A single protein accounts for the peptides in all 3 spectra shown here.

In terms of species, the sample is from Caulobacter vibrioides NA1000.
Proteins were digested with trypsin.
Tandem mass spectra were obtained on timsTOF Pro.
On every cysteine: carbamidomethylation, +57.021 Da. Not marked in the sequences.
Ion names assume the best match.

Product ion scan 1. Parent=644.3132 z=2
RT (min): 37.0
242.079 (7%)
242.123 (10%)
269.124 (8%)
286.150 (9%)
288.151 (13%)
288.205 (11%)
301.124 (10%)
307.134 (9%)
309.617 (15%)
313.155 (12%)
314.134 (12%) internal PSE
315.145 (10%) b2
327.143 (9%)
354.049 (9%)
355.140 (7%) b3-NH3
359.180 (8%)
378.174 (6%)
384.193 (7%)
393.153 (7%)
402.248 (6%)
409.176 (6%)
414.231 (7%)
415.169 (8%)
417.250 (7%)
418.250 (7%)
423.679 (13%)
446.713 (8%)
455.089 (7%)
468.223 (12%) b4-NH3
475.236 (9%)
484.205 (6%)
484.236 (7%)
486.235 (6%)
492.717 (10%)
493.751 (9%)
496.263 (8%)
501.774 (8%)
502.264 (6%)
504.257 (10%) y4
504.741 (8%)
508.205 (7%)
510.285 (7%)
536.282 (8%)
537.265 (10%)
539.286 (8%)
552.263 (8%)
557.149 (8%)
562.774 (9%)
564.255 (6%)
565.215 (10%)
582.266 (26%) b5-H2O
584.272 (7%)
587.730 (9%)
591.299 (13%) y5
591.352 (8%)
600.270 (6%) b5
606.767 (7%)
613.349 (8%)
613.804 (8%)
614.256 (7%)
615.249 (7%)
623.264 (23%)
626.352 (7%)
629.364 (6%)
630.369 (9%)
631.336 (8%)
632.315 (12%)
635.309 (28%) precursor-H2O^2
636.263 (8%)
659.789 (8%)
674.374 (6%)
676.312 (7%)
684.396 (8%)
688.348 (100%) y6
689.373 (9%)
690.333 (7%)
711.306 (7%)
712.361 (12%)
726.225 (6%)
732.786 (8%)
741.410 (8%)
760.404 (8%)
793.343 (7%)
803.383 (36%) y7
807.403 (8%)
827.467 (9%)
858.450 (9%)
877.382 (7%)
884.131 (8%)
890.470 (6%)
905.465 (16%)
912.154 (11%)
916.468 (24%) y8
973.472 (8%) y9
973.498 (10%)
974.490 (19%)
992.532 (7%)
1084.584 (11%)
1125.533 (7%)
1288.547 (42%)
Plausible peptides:
#1 QWGLDPSELDK (almost certain, 99%)

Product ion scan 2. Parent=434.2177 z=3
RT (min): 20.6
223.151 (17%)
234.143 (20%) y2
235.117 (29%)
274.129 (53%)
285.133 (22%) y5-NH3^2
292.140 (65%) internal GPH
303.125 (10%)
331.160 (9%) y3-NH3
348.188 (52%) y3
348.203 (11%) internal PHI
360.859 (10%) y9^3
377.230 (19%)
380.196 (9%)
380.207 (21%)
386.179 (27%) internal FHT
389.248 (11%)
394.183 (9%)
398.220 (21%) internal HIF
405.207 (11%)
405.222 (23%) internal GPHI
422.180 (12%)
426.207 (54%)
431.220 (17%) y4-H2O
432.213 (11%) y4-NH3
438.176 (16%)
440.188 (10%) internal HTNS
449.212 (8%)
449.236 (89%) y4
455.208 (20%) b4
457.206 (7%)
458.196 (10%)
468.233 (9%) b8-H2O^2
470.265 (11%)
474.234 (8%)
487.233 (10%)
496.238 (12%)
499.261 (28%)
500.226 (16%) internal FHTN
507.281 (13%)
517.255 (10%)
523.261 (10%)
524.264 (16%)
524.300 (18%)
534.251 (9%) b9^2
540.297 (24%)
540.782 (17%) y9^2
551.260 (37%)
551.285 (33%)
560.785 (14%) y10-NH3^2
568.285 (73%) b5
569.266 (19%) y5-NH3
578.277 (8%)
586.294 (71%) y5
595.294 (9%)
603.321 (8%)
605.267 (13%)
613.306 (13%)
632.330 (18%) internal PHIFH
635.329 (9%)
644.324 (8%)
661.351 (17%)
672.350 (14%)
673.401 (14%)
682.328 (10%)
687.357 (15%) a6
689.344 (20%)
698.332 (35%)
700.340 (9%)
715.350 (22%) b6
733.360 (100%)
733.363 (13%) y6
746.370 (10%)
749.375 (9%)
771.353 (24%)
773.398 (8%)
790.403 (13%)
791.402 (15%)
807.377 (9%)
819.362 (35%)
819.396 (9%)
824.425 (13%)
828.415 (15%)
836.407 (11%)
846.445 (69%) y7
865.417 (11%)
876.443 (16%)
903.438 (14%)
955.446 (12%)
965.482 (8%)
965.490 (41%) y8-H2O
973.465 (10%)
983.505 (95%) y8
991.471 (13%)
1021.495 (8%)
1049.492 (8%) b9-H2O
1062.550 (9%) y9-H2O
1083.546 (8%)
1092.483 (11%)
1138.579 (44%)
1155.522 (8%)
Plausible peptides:
#1 YGPHIFHTNSK (almost certain, 99%)

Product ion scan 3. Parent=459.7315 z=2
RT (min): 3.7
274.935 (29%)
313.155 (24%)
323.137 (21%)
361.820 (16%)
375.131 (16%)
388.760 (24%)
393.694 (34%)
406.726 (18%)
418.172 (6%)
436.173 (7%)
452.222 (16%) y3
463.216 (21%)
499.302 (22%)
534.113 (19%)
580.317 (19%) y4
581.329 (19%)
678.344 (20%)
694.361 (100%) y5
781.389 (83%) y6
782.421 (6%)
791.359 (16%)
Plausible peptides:
#1 HSNKYNR (almost certain, 99%)

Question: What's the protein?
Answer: UDP-galactopyranose mutase (CCNA_00465, A0A0H3C4Q9).

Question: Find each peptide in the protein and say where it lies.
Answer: YGPHIFHTNSK (60-70), QWGLDPSELDK (162-172), HSNKYNR (227-233).

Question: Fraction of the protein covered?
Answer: 29 of 370 amino acid residues (8%).